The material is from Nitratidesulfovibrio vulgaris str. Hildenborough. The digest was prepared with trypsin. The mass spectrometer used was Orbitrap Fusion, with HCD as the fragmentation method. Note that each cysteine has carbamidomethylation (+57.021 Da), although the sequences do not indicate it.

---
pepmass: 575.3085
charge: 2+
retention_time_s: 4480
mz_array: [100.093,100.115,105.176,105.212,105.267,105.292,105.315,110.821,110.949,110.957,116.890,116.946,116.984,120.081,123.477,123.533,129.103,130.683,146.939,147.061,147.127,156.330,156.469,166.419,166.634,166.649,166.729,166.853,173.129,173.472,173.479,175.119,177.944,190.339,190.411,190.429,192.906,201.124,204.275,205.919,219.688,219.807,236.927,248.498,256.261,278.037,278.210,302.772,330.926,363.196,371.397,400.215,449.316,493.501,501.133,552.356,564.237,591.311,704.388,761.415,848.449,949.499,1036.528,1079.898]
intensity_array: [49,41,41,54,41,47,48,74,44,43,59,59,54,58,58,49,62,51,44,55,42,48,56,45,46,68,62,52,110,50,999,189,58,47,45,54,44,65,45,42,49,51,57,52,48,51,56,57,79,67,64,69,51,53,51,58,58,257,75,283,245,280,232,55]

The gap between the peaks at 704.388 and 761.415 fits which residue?
A difference of 57.027 is observed; it matches glycine (G), residue mass 57.021.

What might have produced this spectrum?
LSTSGLWMVR - very strong, 99%

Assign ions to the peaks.
175.119: y1, 591.311: y4, 704.388: y5, 761.415: y6, 848.449: y7, 949.499: y8, 1036.528: y9, 201.124: b2, 173.129: a2

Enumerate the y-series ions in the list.
y1, y4, y5, y6, y7, y8 and y9.

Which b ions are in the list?
b2.

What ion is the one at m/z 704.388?
For m/z 704.388, the assignment is y5: the last 5 residues (LWMVR), charge 1+.